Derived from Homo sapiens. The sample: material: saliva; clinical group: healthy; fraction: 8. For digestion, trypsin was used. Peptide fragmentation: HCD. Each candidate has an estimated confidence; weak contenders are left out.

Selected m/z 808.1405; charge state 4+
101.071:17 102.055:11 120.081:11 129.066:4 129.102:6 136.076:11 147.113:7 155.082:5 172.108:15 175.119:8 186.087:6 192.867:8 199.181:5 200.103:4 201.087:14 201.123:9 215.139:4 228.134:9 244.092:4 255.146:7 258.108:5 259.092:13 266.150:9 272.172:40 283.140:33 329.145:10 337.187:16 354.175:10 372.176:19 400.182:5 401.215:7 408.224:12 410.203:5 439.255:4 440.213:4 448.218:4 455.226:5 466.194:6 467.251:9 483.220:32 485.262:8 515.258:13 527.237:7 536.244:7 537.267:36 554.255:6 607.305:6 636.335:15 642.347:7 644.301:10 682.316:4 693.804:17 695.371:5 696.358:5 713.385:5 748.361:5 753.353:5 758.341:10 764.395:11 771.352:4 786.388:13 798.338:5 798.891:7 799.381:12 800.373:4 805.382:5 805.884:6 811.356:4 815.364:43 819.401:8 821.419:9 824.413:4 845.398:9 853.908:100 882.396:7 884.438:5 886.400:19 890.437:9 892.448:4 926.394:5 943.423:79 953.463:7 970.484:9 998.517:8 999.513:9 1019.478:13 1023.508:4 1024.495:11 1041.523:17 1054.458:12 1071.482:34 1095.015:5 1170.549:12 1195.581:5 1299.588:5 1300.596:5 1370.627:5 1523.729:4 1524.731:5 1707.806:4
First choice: EELLR(cit)AQEAPGQAEPPAAAEVQGAGNENEPR
Estimated confidence: 98%
PTMs: citrullination on R5; Formula: C134H213N41O52; Bond coverage: 22 of 30
Peak assignments: Imm-Q 101.071, a1 102.055, internal GA 129.066, internal PG 155.082, internal AQ-CO 172.108, y1 175.119, internal GQ 186.087, internal AQ 200.103, internal EA 201.087, internal VQ 228.134, internal NE 244.092, y2-NH3 255.146, internal QE 258.108, b2 259.092, internal PPA 266.150, y2 272.172, internal PGQ 283.140, internal AQE 329.145, internal PPAA 337.187, internal APGQ 354.175, b3 372.176, internal AQEA 400.182, y3 401.215, internal PPAAA 408.224, internal PAAAE 440.213, b4-H2O 467.251, internal PGQAE 483.220, b4 485.262, y4 515.258, y10-H2O^2 527.237, y10^2 536.244, internal PPAAAE 537.267, b5 642.347, y5 644.301, b6-H2O 695.371, b6-NH3 696.358, b6 713.385, y6 758.341, y7-NH3 798.338, y16^2 805.382, y16^2 13C 805.884, y7 815.364, b7-NH3 824.413, y17-NH3^2 845.398, y17^2 853.908, y8 886.400, y9-NH3 926.394, y9 943.423, y28^3 953.463, b8 970.484, b9-H2O 1023.508, b9-NH3 1024.495, b9 1041.523, y10-NH3 1054.458, y10 1071.482, y22^2 1095.015, y11 1170.549, y12 1299.588, y12 13C 1300.596, y13 1370.627, b14 1523.729, b14 13C 1524.731